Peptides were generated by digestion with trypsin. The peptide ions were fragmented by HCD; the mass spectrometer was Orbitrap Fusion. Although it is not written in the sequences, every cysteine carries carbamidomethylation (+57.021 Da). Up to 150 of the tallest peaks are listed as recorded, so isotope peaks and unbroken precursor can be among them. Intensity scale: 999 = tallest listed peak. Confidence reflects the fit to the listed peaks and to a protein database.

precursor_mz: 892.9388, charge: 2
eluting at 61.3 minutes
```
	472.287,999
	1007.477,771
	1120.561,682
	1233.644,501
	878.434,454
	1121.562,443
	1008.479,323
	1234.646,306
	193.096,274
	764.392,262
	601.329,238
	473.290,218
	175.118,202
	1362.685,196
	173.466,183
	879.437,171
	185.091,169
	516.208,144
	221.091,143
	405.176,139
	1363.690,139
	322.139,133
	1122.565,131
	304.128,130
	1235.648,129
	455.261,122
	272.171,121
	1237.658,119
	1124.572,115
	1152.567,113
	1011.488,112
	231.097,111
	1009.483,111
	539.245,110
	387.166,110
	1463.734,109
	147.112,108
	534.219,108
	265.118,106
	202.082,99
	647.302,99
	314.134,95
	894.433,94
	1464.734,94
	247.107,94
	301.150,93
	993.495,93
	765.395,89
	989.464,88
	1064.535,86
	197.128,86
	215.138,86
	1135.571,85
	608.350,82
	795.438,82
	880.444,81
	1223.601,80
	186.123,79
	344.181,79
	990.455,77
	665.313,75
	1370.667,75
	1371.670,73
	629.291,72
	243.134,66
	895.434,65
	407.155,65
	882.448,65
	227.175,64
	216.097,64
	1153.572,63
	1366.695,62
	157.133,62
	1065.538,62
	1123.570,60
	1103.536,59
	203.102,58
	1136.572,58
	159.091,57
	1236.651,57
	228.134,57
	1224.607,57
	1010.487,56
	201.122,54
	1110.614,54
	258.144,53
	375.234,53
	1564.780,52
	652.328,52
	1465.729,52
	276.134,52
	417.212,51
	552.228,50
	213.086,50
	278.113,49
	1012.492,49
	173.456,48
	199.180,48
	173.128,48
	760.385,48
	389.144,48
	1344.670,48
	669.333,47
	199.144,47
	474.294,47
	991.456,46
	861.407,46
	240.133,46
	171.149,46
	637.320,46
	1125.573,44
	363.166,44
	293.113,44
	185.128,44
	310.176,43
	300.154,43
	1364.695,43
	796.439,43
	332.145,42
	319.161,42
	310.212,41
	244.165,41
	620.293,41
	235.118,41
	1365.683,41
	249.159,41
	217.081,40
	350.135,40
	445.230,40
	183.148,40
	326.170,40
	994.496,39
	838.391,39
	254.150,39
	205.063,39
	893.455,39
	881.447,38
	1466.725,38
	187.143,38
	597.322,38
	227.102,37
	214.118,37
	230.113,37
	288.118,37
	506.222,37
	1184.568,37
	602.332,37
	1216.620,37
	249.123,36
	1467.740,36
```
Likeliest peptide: GYTTELLENYEPSLR (99%)
Modifications: none; Elemental formula: C79H121N19O28; Monoisotopic mass: 1783.8628 Da; Mass error: +0.1 ppm; Explained intensity: 68%; Bonds covered: 12 of 14; Precursor neutral mass: 1783.863 Da; Residues the ladder does not order: G1-Y2, S13-L14
Fragment assignments:
ion	m/z
y(4)	472.287
y(8)	1007.477
y(9)	1120.561
y(10)	1233.644
y(7)	878.434
y(9) 13C	1121.562
y(8) 13C	1008.479
y(10) 13C	1234.646
a(2)	193.096
y(6)	764.392
y(5)	601.329
y(4) 13C	473.290
y(1)	175.118
y(11)	1362.685
y(7) 13C	879.437
int PS	185.091
b(2)	221.091
b(4)-H2O	405.176
y(11) 13C	1363.690
b(3)	322.139
y(9) 13C2	1122.565
b(3)-H2O	304.128
y(10) 13C2	1235.648
y(4)-NH3	455.261
int TE	231.097
y(8) 13C2	1009.483
y(12)	1463.734
b(5)-H2O	534.219
int YT	265.118
b(6)-H2O	647.302
int EPS	314.134
y(12) 13C	1464.734
int YT-H2O	247.107
y(6) 13C	765.395
y(8)-H2O	989.464
int EL-CO	215.138
y(7) 13C2	880.444
int TEL	344.181
y(8)-NH3	990.455
b(6)	665.313
int EL	243.134
int ENY	407.155
int LL	227.175
y(9) 13C3	1123.570
y(9)-NH3	1103.536
int TT	203.102
y(10) 13C3	1236.651
y(8) 13C3	1010.487
int SL	201.122
y(3)	375.234
y(13)	1564.780
y(12) 13C2	1465.729
b(5)	552.228
int TE-H2O	213.086
int NY	278.113
int LL-CO	199.180
int SL-CO	173.128
b(7)-H2O	760.385
int ENY-H2O	389.144
y(11)-H2O	1344.670
y(4) 13C2	474.294
y(8)-NH3 13C	991.456
y(7)-NH3	861.407
a(6)	637.320
int YE	293.113
y(11) 13C2	1364.695
int TTE	332.145
int TTEL	445.230
int TEL-H2O	326.170
y(7) 13C3	881.447
y(12) 13C3	1466.725
int EP	227.102
y(5) 13C	602.332
y(10)-NH3	1216.620